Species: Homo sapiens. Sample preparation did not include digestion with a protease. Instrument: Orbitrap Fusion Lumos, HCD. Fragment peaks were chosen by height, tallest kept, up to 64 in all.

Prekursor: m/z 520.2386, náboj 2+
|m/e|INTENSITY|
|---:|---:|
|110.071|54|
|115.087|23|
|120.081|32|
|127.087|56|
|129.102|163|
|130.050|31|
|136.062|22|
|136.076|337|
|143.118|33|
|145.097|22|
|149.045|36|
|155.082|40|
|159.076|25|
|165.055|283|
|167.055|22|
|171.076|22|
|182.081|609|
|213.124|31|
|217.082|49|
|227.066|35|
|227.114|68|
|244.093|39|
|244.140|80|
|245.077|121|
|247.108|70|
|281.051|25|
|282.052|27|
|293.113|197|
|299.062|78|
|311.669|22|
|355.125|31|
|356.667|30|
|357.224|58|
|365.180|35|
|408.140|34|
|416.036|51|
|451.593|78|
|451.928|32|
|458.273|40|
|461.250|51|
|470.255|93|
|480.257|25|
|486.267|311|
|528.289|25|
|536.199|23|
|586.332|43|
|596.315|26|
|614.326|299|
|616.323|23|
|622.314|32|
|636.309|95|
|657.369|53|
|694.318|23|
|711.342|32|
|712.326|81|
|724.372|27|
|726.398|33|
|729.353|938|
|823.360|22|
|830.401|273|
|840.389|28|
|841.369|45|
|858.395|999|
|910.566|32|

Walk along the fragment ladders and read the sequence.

With a charge of 2+, the precursor at m/z 520.2386 amounts to 1038.463 Da as a neutral molecule.

Starting from a proton (1.007), the b series reads from the N-terminus:
b2 244.140: +243.133 = a gap that may be D + K, or R + S (this step gives no order)
b3 357.224: +113.084 = L/I
b4 486.267: +129.043 = E
b5 614.326: +128.059 = Q
b6 729.353: +115.027 = D
b7 858.395: +129.042 = E
What is left from the last b ion to MH+ less water: 163.06 = Y

Result: <gap 243.133>LEQDEY, incomplete where a mass is shown. L stands for leucine or isoleucine, which have the same mass.

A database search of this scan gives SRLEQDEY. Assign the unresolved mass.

Gap 243.133 -> SR (243.133)
The peptide's calculated mass is 1038.462 Da.

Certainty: 99%
Marked peaks: y1 = 182.081, b2 = 244.140, b3 = 357.224, b4 = 486.267, b5 = 614.326, b6 = 729.353, b6++ = 365.180, b7 = 858.395, y2-H2O = 293.113, y3-H2O = 408.140, y4-H2O = 536.199, b2-NH3 = 227.114, b5-H2O = 596.315, b6-H2O = 711.342, b6-NH3 = 712.326, b6-NH3++ = 356.667, b7-H2O = 840.389, b7-NH3 = 841.369, a4 = 458.273, a5 = 586.332, a7 = 830.401, internal DE-CO = 217.082, internal DE-H2O = 227.066, internal QD = 244.093, internal DE = 245.077, imm(Y) = 136.076